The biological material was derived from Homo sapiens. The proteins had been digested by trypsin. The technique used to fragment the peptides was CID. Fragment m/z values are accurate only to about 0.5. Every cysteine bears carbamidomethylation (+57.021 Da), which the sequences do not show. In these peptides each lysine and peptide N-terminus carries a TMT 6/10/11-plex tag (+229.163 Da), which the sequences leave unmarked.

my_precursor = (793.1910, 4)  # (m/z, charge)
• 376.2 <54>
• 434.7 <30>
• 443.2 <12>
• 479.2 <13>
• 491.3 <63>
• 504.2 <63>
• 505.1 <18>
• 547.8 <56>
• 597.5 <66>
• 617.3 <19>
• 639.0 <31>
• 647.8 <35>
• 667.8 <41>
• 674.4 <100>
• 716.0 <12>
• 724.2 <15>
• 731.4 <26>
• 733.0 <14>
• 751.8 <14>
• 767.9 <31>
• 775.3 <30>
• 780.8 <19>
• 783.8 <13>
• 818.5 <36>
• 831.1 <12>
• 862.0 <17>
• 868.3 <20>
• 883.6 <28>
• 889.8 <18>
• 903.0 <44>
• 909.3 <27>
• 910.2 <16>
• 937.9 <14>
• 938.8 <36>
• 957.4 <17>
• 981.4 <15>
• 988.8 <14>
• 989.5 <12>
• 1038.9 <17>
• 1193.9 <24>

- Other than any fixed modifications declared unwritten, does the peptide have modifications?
  The answer is no.

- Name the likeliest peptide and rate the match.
  AAAPGTAVLLVTANVGSLFDDPENLQK
Confidence: 99%
Other possibilities: none

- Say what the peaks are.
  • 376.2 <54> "y1"
• 434.7 <30> "unknown"
• 443.2 <12> "b3"
• 479.2 <13> "y6²⁺"
• 491.3 <63> "unknown"
• 504.2 <63> "y2"
• 505.1 <18> "y2 isotope"
• 547.8 <56> "unknown"
• 597.5 <66> "b5 or b11²⁺"
• 617.3 <19> "y3"
• 639.0 <31> "unknown"
• 647.8 <35> "unknown"
• 667.8 <41> "y9²⁺"
• 674.4 <100> "b13-H2O²⁺"
• 716.0 <12> "unknown"
• 724.2 <15> "unknown"
• 731.4 <26> "y4"
• 733.0 <14> "unknown"
• 751.8 <14> "unknown"
• 767.9 <31> "y11²⁺"
• 775.3 <30> "unknown"
• 780.8 <19> "b15-H2O²⁺"
• 783.8 <13> "unknown"
• 818.5 <36> "b16²⁺"
• 831.1 <12> "unknown"
• 862.0 <17> "b17²⁺"
• 868.3 <20> "b8"
• 883.6 <28> "unknown"
• 889.8 <18> "unknown"
• 903.0 <44> "y14²⁺"
• 909.3 <27> "unknown"
• 910.2 <16> "unknown"
• 937.9 <14> "unknown"
• 938.8 <36> "y15²⁺"
• 957.4 <17> "y6"
• 981.4 <15> "b9"
• 988.8 <14> "y16²⁺"
• 989.5 <12> "unknown"
• 1038.9 <17> "y17²⁺"
• 1193.9 <24> "unknown"

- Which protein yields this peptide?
  Inositol polyphosphate-5-phosphatase A (INPP5A, Q14642), residues 5 to 31.

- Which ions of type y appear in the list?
  y1, y2, y3, y4, y6, y9, y11, y14, y15, y16 and y17.

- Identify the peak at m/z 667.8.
  The identity of the m/z 667.8 peak is y9²⁺: the last 9 residues (FDDPENLQK), charge 2+.